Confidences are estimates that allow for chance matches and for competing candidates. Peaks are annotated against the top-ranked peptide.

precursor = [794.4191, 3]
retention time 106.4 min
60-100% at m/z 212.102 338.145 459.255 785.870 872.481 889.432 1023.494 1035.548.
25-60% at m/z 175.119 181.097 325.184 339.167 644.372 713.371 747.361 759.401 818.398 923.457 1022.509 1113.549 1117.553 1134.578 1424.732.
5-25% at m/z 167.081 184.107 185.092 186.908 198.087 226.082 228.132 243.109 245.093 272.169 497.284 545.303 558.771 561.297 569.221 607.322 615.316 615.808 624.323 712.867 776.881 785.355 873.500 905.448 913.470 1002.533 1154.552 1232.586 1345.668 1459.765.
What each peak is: 459.255: y4, 644.372: y6 +GK, 759.401: y7 +D, 872.481: y8 +I, 1035.548: y9 +Y, 338.145: b3 +EAH, 607.322: b6 +VGL, 923.457: b10, 624.323: b13++ +PNL, 905.448: b10-H2O, 558.771: b12-H2O++, 615.316: b13-H2O++, 615.808: b13-NH3++, 889.432: b18-NH3++, 325.184: int PNL
Likeliest peptide: EAHVGLTGGTPNLVYIDGKPSQK
Match confidence: probable
PTMs: none
Chemical formula: C105H169N29O34
Theoretical neutral mass: 2380.2387 Da
Error: -1.3 ppm
Cleavages seen: 9 of 22
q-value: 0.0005
Protein match: 4-hydroxy-3-methylbut-2-en-1-yl diphosphate synthase (flavodoxin) (ispG, Q9HXJ4)
Residues: 317-339
Taxon: Pseudomonas aeruginosa
Measured neutral mass: 2380.235 Da

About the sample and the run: Sample organism: Pseudomonas aeruginosa PAO1. The proteins were cleaved with trypsin. Acquisition instrument: Q Exactive.